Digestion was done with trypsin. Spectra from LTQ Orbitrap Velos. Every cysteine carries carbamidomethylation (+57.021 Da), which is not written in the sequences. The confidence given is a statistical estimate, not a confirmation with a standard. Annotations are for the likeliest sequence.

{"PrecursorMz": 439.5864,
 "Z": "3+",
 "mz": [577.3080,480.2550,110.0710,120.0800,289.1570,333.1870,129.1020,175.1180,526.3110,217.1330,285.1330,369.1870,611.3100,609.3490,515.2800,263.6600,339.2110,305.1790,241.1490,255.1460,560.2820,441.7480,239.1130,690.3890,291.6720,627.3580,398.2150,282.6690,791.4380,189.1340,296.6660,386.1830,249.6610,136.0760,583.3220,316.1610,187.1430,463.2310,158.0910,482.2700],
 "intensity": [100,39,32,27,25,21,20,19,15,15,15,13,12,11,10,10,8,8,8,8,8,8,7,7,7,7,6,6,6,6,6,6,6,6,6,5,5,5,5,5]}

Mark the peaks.
110.07  imm H
120.08  imm F
158.09  y1-NH3
175.12  y1
239.11  HT internal
255.15  b4-NH3++
263.66  b4++
285.13  FH internal
289.16  y5++
305.18  b5-H2O++
316.16  y3-NH3
333.19  y3
386.18  FHT internal
398.22  LFH internal
463.23  y4-NH3
480.26  y4
526.31  b4
560.28  y5-NH3
577.31  y5
609.35  b5-H2O
627.36  b5
690.39  y6
791.44  y7

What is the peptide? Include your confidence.
KLFHTIPFGTR 0.99